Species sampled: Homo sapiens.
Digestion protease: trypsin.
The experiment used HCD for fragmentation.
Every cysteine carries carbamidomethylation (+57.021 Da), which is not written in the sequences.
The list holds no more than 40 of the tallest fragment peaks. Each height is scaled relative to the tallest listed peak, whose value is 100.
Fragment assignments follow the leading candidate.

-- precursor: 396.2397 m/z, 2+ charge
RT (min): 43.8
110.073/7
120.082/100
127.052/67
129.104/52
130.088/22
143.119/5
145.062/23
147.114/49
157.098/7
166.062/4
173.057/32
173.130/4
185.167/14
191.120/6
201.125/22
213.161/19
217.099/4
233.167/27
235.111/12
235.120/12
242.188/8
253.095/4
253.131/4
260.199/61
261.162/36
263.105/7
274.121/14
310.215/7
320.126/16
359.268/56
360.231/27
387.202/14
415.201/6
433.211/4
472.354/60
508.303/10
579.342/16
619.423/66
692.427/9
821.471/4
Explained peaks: 147.114 [y1 +K], 260.199 [y2 +L], 359.268 [y3 +V], 472.354 [y4 +L], 619.423 [y5 +F], 310.215 [y5^2+], 173.057 [b2 +GN[Deamidated]], 320.126 [b3 +F], 433.211 [b4 +L], 129.104 [y1-H2O], 130.088 [y1-NH3], 242.188 [y2-H2O], 415.201 [b4-H2O], 145.062 [a2], 185.167 [int(LV-CO)], 213.161 [int(LV)], 233.167 [int(FL-CO)], 235.111 [int(N[Deamidated]F-CO)], 261.162 [int(FL)], 263.105 [int(N[Deamidated]F)], 360.231 [int(FLV)], 120.082 [immonium F]
First choice: GN[Deamidated]FLVLK
Assignment confidence: 0.99
Calculated monoisotopic mass: 790.4589 Da
Precursor mass error: +7.5 ppm
Intensity explained: 77%
From protein: Zinc phosphodiesterase ELAC protein 2 (ELAC2, Q9BQ52)
Protein positions: 252-258